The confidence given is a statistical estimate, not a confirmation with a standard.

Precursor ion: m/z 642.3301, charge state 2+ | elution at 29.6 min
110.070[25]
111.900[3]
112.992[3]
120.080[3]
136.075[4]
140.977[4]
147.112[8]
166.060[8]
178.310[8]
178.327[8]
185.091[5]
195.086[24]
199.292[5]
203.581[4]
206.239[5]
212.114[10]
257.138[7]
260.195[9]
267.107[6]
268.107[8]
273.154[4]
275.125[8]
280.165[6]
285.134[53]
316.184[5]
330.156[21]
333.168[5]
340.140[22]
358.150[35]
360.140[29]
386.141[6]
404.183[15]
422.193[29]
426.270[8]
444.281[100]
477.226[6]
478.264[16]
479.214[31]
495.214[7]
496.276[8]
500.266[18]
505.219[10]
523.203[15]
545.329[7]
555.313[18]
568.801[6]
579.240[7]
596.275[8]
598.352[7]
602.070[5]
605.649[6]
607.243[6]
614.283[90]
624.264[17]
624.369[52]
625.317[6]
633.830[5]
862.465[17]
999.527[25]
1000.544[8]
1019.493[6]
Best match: FHHGYPTPSLK (confidence 99%)
Chemical formula: C61H86N16O15 | Precursor mass error: -0.2 ppm | Matched intensity: 57% | Backbone bonds with an ion: 8 of 10 | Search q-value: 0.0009 | Observed mass: 1282.646 Da
Annotation: 147.112 [y1], 260.195 [y2], 444.281 [y4], 545.329 [y5], 862.465 [y8], 999.527 [y9], 500.266 [y9++], 568.801 [y10++], 285.134 [b2], 422.193 [b3], 479.214 [b4], 426.270 [y4-H2O], 624.369 [y6-H2O], 404.183 [b3-H2O], 624.264 [b5-H2O], 257.138 [a2], 185.091 [internal PS], 195.086 [internal HG], 275.125 [internal HH], 358.150 [internal HGY], 496.276 [internal PTPSL], 110.070 [Imm-H], 120.080 [Imm-F], 136.075 [Imm-Y]

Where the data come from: The study covers Yarrowia lipolytica and Rhodotorula toruloides. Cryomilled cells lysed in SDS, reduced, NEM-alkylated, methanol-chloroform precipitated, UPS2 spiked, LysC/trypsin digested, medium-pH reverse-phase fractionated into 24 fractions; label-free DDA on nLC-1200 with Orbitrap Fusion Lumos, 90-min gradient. Sample details: strain: IFO0880; material: cells; method: label-free data-dependent acquisition, Orbitrap Fusion Lumos. Digestion: trypsin. Note that fragmentation was by HCD.